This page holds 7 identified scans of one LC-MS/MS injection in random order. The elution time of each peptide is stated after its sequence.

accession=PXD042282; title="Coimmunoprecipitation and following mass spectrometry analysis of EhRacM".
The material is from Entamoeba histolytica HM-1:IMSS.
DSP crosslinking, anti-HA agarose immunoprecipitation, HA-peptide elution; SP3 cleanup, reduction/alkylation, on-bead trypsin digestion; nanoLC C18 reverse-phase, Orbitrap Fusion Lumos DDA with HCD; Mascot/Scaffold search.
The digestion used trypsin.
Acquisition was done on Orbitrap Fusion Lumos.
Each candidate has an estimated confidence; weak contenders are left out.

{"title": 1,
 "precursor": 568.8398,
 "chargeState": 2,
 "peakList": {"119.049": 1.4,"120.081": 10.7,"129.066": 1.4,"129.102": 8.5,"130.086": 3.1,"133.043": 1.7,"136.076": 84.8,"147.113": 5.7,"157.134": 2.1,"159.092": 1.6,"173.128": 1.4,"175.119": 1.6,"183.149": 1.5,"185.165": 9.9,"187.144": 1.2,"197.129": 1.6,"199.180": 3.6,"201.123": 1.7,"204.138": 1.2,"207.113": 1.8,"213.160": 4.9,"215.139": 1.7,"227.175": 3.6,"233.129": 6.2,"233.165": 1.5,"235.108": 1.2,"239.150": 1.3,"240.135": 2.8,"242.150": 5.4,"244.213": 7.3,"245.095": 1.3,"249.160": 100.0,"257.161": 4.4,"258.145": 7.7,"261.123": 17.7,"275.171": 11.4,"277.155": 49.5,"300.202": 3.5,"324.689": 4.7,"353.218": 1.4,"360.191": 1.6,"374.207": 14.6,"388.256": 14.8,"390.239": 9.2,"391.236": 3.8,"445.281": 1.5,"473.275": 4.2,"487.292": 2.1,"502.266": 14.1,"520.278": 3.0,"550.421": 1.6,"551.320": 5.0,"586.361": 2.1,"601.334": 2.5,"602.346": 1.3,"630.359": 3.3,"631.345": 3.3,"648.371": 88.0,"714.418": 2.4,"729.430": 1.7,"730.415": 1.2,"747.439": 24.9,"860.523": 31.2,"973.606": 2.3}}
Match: YIIVPYLQK, 0.99
Identified fragments: 129.102 (y(1)-H2O) | 130.086 (y(1)-NH3) | 136.076 (imm. Y) | 147.113 (y(1)) | 185.165 (internal IV-CO) | 197.129 (internal VP) | 199.180 (internal II-CO) | 213.160 (internal IV) | 227.175 (internal II) | 233.129 (internal PY-CO) | 242.150 (internal LQ) | 249.160 (a(2)) | 257.161 (y(2)-H2O) | 258.145 (y(2)-NH3) | 261.123 (internal PY) | 275.171 (y(2)) | 277.155 (b(2)) | 324.689 (y(5)++) | 360.191 (internal VPY) | 374.207 (internal PYL) | 388.256 (y(3)) | 390.239 (b(3)) | 473.275 (internal IVPY) | 502.266 (internal PYLQ) | 551.320 (y(4)) | 586.361 (b(5)) | 631.345 (y(5)-NH3) | 648.371 (y(5)) | 730.415 (y(6)-NH3) | 747.439 (y(6)) | 860.523 (y(7)) | 973.606 (y(8))
Recorded at 68.6 min

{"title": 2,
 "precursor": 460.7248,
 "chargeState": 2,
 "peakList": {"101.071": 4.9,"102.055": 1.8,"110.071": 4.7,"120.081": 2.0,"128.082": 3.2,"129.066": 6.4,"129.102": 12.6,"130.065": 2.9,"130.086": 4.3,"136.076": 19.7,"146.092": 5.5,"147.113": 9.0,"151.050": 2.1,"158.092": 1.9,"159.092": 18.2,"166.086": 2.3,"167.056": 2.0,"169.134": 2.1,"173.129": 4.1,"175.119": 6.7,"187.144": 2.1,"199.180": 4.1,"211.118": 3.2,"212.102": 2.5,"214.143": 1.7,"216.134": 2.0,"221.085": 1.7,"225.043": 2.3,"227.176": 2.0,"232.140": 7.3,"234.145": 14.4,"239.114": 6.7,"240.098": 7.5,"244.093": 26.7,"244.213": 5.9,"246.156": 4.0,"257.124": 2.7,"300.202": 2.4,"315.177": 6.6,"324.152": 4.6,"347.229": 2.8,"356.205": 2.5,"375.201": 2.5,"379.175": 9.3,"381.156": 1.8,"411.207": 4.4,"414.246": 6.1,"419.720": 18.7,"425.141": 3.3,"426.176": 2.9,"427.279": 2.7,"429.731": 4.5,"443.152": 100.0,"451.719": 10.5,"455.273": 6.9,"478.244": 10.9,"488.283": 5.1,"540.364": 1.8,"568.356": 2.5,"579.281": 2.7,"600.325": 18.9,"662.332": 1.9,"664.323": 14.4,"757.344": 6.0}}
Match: QQWVM(+15.99)GR, 0.99
Identified fragments: 101.071 (a(1)) | 158.092 (y(1)-NH3) | 159.092 (imm. W) | 175.119 (y(1)) | 232.140 (y(2)) | 239.114 (b(2)-H2O) | 240.098 (b(2)-NH3) | 257.124 (b(2)) | 315.177 (y(3)-CH4SO) | 324.152 (y(5)-NH3++) | 379.175 (y(3)) | 414.246 (y(4)-CH4SO) | 426.176 (b(3)-NH3) | 451.719 (prec-H2O++) | 478.244 (y(4)) | 600.325 (y(5)-CH4SO) | 664.323 (y(5))
Recorded at 31.9 min

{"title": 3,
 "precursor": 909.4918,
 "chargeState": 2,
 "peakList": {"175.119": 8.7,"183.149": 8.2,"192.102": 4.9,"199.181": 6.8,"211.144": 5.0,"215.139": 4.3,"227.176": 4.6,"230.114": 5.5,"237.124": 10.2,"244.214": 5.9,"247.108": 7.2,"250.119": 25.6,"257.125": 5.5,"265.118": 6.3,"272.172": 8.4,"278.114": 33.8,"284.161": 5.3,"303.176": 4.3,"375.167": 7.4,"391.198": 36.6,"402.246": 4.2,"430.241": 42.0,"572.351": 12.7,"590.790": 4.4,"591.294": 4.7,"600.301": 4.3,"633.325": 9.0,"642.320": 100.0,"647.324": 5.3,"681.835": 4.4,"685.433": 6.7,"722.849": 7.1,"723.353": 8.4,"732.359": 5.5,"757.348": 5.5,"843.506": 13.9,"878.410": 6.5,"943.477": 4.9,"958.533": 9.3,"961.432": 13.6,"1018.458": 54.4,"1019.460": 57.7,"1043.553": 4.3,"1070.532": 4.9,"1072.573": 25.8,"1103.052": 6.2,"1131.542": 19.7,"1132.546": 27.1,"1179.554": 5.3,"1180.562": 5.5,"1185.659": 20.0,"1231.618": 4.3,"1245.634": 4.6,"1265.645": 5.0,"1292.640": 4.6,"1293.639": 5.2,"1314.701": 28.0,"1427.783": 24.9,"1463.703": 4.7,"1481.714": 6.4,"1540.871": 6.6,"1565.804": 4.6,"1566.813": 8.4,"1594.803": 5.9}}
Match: NYIIELNDSAIGLVQR, 0.99
Identified fragments: 175.119 (y(1)) | 250.119 (a(2)) | 278.114 (b(2)) | 303.176 (y(2)) | 391.198 (b(3)) | 402.246 (y(3)) | 572.351 (y(5)) | 633.325 (b(5)) | 685.433 (y(6)) | 843.506 (y(8)) | 958.533 (y(9)) | 1072.573 (y(10)) | 1185.659 (y(11)) | 1314.701 (y(12)) | 1427.783 (y(13)) | 1540.871 (y(14))
Another precursor seems to contribute: YTQQGGSRPFGISTLIGGFDPDGTPR (3+, m/z 908.79): 265.118 (b(2)) | 272.172 (y(2)) | 430.241 (y(4)) | 642.320 (y(6)) | 757.348 (y(7)) | 878.410 (b(8)) | 961.432 (y(9)) | 1018.458 (y(10)) | 1131.542 (y(11)) | 1179.554 (b(11)) | 1292.640 (b(12))
Recorded at 77.5 min

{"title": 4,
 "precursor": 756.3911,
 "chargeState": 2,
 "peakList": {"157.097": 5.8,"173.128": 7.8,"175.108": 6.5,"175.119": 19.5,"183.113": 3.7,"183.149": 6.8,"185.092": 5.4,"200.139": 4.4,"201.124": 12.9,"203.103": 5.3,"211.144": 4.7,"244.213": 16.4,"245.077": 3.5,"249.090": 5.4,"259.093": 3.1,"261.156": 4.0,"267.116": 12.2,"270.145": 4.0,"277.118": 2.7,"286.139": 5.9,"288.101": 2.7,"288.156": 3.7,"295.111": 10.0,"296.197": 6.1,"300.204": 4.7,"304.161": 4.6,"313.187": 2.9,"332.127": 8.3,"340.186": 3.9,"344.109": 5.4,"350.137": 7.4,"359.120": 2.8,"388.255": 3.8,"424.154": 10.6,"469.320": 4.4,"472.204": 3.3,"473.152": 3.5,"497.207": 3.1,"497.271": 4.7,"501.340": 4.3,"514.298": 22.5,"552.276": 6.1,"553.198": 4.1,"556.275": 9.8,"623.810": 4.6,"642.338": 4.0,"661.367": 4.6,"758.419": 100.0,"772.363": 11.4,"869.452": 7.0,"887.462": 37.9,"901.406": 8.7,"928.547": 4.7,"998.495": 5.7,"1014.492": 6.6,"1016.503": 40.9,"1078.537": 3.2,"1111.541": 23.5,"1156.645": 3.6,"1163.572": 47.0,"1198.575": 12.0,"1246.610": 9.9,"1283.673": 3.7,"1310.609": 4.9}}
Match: LSISPLEGYYQGGK, 0.99
Identified fragments: 173.128 (a(2)) | 183.113 (b(2)-H2O) | 201.124 (b(2)) | 261.156 (y(3)) | 296.197 (b(3)-H2O) | 552.276 (y(5)) | 556.275 (y(10)++) | 772.363 (y(7)) | 901.406 (y(8)) | 1014.492 (y(9)) | 1111.541 (y(10)) | 1198.575 (y(11))
Another precursor seems to contribute: TTM(+15.99)FEEPFPIER (2+, m/z 756.85): 175.119 (y(1)) | 203.103 (b(2)) | 304.161 (y(2)) | 350.137 (b(3)) | 497.207 (b(4)) | 514.298 (y(4)) | 661.367 (y(5)) | 758.419 (y(6)) | 887.462 (y(7)) | 1016.503 (y(8)) | 1163.572 (y(9)) | 1310.609 (y(10))
Recorded at 65.5 min

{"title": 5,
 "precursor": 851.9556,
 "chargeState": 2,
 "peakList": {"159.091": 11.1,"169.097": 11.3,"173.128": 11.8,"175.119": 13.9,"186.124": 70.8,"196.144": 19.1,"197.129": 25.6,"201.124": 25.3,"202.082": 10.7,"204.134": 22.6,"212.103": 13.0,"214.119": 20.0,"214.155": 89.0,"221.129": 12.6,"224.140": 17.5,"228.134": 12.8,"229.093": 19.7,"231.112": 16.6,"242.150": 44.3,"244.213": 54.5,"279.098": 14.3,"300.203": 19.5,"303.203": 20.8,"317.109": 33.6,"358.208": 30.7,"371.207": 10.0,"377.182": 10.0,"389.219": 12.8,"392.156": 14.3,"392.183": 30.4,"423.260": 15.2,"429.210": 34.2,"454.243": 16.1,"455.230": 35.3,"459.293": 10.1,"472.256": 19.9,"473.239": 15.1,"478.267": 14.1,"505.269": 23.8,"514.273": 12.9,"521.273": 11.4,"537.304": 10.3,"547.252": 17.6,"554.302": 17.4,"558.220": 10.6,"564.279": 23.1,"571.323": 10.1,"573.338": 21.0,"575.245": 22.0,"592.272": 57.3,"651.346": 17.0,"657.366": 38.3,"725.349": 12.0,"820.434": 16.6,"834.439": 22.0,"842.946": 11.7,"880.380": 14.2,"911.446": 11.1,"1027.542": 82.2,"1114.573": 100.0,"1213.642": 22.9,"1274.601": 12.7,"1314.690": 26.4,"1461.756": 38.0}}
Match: QIFTVSPEEVNGVVGK, 0.99
Identified fragments: 186.124 (y(2)-H2O) | 204.134 (y(2)) | 214.155 (a(2)) | 224.140 (b(2)-H2O) | 242.150 (b(2)) | 303.203 (y(3)) | 371.207 (b(3)-H2O) | 389.219 (b(3)) | 459.293 (y(5)) | 472.256 (b(4)-H2O) | 473.239 (b(4)-NH3) | 505.269 (y(10)-H2O++) | 514.273 (y(10)++) | 571.323 (b(5)-H2O) | 573.338 (y(6)) | 842.946 (prec-H2O++) | 1027.542 (y(10)) | 1114.573 (y(11)) | 1213.642 (y(12)) | 1314.690 (y(13)) | 1461.756 (y(14))
Recorded at 66.7 min

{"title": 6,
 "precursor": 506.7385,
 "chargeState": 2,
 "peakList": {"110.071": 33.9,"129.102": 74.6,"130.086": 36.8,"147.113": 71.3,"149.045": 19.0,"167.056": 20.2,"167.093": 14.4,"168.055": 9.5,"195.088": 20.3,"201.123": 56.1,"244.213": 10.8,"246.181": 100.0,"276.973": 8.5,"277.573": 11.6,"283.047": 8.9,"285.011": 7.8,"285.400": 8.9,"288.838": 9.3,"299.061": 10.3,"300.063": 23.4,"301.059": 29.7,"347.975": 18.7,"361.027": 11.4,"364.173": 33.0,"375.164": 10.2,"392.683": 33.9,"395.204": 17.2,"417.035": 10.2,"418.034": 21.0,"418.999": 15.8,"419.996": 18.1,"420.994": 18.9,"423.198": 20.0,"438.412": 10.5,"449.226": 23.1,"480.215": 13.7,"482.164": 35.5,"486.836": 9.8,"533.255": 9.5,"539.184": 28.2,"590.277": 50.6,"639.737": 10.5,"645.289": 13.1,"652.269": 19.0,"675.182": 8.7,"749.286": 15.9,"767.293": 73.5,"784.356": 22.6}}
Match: DLGHGGDDVK, 0.99
Identified fragments: 110.071 (imm. H) | 129.102 (y(1)-H2O) | 130.086 (y(1)-NH3) | 147.113 (y(1)) | 167.093 (internal GH-CO) | 195.088 (internal GH) | 201.123 (a(2)) | 246.181 (y(2)) | 364.173 (y(7)++) | 392.683 (y(8)++) | 395.204 (a(4)) | 423.198 (b(4)) | 449.226 (y(9)++) | 480.215 (b(5)) | 533.255 (y(5)) | 590.277 (y(6)) | 652.269 (b(7)) | 749.286 (b(8)-H2O) | 767.293 (b(8)) | 784.356 (y(8))
Recorded at 20.4 min

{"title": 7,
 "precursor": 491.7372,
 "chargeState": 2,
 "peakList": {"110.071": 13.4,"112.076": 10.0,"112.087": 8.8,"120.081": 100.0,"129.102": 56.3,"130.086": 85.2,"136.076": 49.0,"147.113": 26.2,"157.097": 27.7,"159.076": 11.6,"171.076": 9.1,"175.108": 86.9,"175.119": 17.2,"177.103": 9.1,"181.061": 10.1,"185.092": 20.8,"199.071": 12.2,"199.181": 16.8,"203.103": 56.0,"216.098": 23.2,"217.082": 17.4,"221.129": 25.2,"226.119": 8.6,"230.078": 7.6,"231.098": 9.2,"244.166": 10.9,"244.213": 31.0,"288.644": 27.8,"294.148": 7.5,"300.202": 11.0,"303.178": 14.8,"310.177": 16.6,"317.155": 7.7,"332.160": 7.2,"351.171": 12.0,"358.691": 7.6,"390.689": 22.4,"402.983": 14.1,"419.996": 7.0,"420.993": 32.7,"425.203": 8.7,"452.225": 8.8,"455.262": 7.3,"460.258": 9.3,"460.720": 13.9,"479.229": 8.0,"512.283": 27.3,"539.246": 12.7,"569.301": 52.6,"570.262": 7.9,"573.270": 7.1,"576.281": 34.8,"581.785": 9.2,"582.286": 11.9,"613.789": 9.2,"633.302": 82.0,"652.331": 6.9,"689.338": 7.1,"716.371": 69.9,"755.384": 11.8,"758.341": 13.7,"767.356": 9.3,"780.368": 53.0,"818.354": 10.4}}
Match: TTFGPQGM(+15.99)K, 0.99
Identified fragments: 120.081 (imm. F) | 129.102 (y(1)-H2O) | 130.086 (y(1)-NH3) | 147.113 (y(1)) | 175.108 (a(2)) | 185.092 (b(2)-H2O) | 203.103 (b(2)) | 226.119 (internal PQ) | 288.644 (y(5)++) | 294.148 (y(2)) | 317.155 (y(6)++) | 332.160 (b(3)-H2O) | 351.171 (y(3)) | 358.691 (y(7)-CH4SO++) | 390.689 (y(7)++) | 479.229 (y(4)) | 512.283 (y(5)-CH4SO) | 569.301 (y(6)-CH4SO) | 576.281 (y(5)) | 633.302 (y(6)) | 716.371 (y(7)-CH4SO) | 780.368 (y(7)) | 818.354 (b(8)-H2O)
Recorded at 28.3 min